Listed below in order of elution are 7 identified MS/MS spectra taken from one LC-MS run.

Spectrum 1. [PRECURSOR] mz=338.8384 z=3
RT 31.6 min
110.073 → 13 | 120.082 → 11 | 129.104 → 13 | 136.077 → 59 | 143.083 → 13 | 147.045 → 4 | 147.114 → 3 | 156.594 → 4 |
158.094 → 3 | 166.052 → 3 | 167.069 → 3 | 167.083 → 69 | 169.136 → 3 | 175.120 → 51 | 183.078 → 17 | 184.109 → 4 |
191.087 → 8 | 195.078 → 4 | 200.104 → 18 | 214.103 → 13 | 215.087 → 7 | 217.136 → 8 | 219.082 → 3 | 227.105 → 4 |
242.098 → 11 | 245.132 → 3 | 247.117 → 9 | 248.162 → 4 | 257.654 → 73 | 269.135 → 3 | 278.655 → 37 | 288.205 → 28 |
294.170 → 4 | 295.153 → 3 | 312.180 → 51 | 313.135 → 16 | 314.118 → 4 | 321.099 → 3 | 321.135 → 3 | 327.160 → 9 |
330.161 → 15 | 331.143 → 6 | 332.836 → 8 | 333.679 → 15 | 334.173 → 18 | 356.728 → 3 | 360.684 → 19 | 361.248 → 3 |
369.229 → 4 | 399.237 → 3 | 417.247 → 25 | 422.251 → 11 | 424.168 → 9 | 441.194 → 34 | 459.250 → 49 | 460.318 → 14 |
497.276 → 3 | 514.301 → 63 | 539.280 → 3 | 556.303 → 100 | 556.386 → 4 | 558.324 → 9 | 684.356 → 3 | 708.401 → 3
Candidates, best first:
1. QMAQPFHR (confidence 0.99)
Fragment matches: y4 = 556.30, y1 = 175.12, y2 = 312.18, y3 = 459.25, y4^2+ = 278.66, b4-18 = 441.19, y5-17^2+ = 334.17, int. AQ = 200.10, b3-18 = 313.14, imm. H = 110.07, b2-18 = 242.10, imm. F = 120.08, int. PF-28 = 217.14, precursor-18^3+ = 332.84, b3 = 331.14, b3-17 = 314.12, y2^2+ = 156.59, y2-18 = 294.17, y2-17 = 295.15, int. PF = 245.13, y5 = 684.36, y1-17 = 158.09, y4-17 = 539.28

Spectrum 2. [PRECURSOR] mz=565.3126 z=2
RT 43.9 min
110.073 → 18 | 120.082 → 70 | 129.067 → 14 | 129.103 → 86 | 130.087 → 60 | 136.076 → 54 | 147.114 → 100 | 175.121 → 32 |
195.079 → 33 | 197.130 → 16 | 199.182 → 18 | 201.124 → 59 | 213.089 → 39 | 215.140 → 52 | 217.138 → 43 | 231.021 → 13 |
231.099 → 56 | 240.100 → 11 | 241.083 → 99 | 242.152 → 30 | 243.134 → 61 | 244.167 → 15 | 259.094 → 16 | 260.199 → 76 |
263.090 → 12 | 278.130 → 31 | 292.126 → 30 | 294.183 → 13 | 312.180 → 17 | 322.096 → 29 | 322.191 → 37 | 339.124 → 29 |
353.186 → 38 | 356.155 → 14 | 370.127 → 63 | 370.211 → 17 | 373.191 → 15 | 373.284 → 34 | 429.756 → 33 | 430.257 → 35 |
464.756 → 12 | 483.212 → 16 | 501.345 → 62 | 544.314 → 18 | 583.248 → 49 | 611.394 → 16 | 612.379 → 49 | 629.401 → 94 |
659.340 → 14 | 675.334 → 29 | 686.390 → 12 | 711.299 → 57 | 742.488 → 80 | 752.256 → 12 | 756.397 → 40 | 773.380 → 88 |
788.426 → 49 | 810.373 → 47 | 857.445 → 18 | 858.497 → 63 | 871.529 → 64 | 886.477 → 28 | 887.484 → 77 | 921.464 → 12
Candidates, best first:
1. EEQ[+0.9840]LQQILK (confidence 0.99)
Fragment matches: y1 = 147.11, b2-18 = 241.08, y5 = 629.40, y1-18 = 129.10, y6 = 742.49, y2 = 260.20, y7 = 871.53, b3-18 = 370.13, y4 = 501.35, y1-17 = 130.09, a2 = 231.10, y5-17 = 612.38, y3 = 373.28, int. LQQ = 370.21, b4-18 = 483.21, b2 = 259.09

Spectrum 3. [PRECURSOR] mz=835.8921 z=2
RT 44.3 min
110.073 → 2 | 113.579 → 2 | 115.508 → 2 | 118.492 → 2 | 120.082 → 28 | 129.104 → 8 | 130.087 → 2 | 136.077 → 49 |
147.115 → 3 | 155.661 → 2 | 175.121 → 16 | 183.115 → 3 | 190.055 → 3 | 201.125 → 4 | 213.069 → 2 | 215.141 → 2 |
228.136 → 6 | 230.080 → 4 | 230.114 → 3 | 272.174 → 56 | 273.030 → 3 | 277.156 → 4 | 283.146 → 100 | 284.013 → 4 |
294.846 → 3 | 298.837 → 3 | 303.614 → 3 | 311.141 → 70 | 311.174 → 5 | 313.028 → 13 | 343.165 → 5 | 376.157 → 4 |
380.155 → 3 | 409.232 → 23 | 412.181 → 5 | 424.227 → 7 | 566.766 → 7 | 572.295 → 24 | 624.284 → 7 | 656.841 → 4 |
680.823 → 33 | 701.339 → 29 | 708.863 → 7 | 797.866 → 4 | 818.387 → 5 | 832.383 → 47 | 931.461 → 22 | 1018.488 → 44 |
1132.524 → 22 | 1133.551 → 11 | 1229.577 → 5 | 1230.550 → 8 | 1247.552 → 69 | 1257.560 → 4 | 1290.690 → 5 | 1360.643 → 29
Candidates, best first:
1. FYLN[+0.9840]NSVMEYHPR (confidence 0.99)
Fragment matches: a2 = 283.15, b2 = 311.14, y10 = 1247.55, y2 = 272.17, imm. Y = 136.08, y6 = 832.38, y8 = 1018.49, y11^2+ = 680.82, y5 = 701.34, y11 = 1360.64, imm. F = 120.08, y4 = 572.30, y3 = 409.23, y7 = 931.46, y9 = 1132.52, y1 = 175.12, y10-17 = 1230.55, y9^2+ = 566.77, y10^2+ = 624.28, b3 = 424.23, int. LN[+0.9840]N = 343.17, int. N[+0.9840]N = 230.08, int. YL = 277.16, imm. H = 110.07

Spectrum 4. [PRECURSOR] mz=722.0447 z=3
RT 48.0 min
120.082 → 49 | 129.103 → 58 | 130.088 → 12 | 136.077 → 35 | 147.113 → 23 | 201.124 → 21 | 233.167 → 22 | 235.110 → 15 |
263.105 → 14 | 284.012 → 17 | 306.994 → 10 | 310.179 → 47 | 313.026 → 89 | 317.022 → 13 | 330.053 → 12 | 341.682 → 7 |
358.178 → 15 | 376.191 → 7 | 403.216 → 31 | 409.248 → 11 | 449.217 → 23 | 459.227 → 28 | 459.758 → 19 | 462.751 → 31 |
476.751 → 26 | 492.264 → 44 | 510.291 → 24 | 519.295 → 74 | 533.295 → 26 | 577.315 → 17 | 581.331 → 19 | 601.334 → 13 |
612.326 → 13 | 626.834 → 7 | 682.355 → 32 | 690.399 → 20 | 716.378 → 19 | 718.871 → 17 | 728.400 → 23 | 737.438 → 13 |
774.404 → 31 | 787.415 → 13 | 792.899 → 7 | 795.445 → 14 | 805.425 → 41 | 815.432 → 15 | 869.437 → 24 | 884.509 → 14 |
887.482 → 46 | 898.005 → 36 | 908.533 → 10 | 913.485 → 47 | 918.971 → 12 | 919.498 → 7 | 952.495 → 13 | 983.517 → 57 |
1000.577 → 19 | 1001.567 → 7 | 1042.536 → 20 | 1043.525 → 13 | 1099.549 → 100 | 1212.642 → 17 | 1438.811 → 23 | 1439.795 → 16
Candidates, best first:
1. RYEKLDFLGEGQFATVYK (confidence 0.99)
Fragment matches: y10 = 1099.55, y1-18 = 129.10, imm. F = 120.08, y8 = 913.49, y2 = 310.18, b6 = 805.43, imm. Y = 136.08, b6^2+ = 403.22, b8^2+ = 533.30, b7^2+ = 476.75, y4 = 510.29, b15-18^2+ = 869.44, y1 = 147.11, b3 = 449.22, y6 = 728.40, int. TV = 201.12, y9 = 1042.54, b5 = 690.40, y5 = 581.33, precursor-17^3+ = 716.38, b4 = 577.32, y11 = 1212.64, b12^2+ = 718.87, int. DF-28 = 235.11, int. DF = 263.11, b7 = 952.50, b6-18 = 787.42, b16-18^2+ = 918.97, y1-17 = 130.09, y3 = 409.25, int. LDF = 376.19

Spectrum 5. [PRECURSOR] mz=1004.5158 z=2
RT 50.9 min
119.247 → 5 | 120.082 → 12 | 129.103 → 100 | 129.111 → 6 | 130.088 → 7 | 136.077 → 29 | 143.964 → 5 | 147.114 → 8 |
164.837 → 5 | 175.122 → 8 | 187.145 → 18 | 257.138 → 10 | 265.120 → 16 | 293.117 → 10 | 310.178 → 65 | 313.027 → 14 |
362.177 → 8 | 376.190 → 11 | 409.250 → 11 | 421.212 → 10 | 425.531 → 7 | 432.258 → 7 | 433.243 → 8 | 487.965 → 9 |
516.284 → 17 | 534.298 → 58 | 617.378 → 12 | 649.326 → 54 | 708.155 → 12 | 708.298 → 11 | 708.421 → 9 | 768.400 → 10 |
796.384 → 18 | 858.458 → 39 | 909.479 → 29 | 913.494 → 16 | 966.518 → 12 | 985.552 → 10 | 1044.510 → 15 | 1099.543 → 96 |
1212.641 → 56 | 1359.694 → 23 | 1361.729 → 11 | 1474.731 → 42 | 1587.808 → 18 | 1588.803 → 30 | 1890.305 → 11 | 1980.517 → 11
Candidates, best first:
1. YEKLDFLGEGQFATVYK (confidence 0.99)
Fragment matches: y1-18 = 129.10, y10 = 1099.54, y2 = 310.18, b4 = 534.30, y11 = 1212.64, b5 = 649.33, y13 = 1474.73, y15^2+ = 858.46, y14 iso1 = 1588.80, b7 = 909.48, imm. Y = 136.08, y12 = 1359.69, y14 = 1587.81, b6 = 796.38, b4-18 = 516.28, a2 = 265.12, y8 = 913.49, imm. F = 120.08, b8 = 966.52, y3 = 409.25, int. LDF = 376.19, b3 = 421.21, b2 = 293.12, a6 = 768.40, y1 = 147.11, y1-17 = 130.09

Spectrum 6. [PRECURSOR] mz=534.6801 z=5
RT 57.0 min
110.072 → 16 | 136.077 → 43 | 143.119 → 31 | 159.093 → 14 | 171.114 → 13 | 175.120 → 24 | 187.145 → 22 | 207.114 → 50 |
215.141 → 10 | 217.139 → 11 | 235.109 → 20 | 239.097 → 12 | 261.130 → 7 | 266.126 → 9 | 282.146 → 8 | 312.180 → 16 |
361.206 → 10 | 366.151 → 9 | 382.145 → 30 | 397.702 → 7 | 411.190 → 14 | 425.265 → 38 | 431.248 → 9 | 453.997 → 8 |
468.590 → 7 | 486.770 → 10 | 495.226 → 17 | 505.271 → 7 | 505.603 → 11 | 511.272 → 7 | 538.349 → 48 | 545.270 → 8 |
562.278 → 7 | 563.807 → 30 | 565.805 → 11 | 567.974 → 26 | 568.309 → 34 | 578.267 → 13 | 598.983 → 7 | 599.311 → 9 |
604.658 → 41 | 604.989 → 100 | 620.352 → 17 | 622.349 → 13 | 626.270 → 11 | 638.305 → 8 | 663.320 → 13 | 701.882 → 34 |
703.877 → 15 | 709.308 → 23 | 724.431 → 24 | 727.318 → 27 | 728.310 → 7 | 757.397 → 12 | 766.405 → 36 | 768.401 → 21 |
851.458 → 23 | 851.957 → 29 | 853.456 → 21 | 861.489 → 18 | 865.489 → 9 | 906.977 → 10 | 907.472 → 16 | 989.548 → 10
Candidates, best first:
1. AYM[+15.9949]LMTLQGLEYLHQHWILHR (confidence 0.85)
2. AYMLM[+15.9949]TLQGLEYLHQHWILHR (confidence 0.10)
Positional isomers that this scan does not fully resolve.
Fragment matches for the first candidate: a2 = 207.11, y4 = 538.35, imm. Y = 136.08, y3 = 425.27, y11^2+ = 766.41, y10^2+ = 701.88, y13^3+ iso1 = 568.31, int. GL-28 = 143.12, b3 = 382.15, y8^2+ = 563.81, y13^2+ iso1 = 851.96, b6 = 727.32, y13^3+ = 567.97, y5 = 724.43, y1 = 175.12, y13^2+ = 851.46, b6-18 = 709.31, int. TL-28 = 187.15, b2 = 235.11, y6 = 861.49, y9^2+ = 620.35, b4 = 495.23, imm. H = 110.07, y2 = 312.18, y14-17^2+ iso1 = 907.47, imm. W = 159.09, b6-64 = 663.32, int. GL = 171.11, y11-18^2+ = 757.40, b5 = 626.27, y7-17^2+ = 486.77, y14-17^2+ = 906.98, y7 = 989.55, int. TL = 215.14, int. HQ = 266.13, y6^2+ = 431.25, y11^3+ = 511.27, int. M[+15.9949]L = 261.13

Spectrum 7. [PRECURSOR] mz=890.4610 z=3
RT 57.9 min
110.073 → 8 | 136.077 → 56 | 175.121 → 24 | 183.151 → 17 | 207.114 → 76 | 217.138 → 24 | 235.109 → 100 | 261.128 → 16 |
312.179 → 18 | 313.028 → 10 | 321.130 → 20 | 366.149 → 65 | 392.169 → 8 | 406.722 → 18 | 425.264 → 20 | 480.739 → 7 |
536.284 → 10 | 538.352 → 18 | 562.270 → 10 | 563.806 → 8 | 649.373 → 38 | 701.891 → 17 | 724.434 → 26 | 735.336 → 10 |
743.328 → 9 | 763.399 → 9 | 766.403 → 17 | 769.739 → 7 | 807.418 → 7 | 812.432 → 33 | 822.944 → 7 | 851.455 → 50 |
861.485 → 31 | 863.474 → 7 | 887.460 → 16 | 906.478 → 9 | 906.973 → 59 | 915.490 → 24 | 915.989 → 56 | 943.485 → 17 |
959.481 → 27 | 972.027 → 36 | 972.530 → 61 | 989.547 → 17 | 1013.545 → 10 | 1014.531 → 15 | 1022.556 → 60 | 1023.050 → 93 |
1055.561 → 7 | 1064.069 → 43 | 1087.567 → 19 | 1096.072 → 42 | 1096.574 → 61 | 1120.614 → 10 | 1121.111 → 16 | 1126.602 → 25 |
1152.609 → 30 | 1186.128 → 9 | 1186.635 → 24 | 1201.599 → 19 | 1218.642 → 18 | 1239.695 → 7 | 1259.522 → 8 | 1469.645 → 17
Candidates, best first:
1. AYMLM[+15.9949]TLQGLEYLHQHWILHR (confidence 0.99)
Fragment matches: b2 = 235.11, y16^2+ iso1 = 1023.05, a2 = 207.11, b3 = 366.15, y7-17 = 972.53, y17^2+ iso1 = 1096.57, y16^2+ = 1022.56, y14-17^2+ = 906.97, imm. Y = 136.08, y13^2+ = 851.46, y17-64^2+ = 1064.07, y17^2+ = 1096.07, y15^2+ = 972.03, y6 = 861.49, y18^2+ = 1152.61, y5 = 724.43, y8 = 1126.60, y1 = 175.12, y14^2+ = 915.49, y3 = 425.26, y17-17^2+ = 1087.57, y2 = 312.18, y4 = 538.35, y11^2+ = 766.40, y7 = 989.55, y10^2+ = 701.89, y18-64^2+ iso1 = 1121.11, int. LM[+15.9949] = 261.13, b5-64 = 562.27, y16-18^2+ = 1013.55, y18-64^2+ = 1120.61, y14-18^2+ = 906.48, y8^2+ = 563.81, imm. H = 110.07, int. MLM[+15.9949] = 392.17, y12^2+ = 822.94, y9 = 1239.70

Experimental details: The sample under study is from Homo sapiens. The protease used was trypsin. The peptide ions were fragmented by HCD.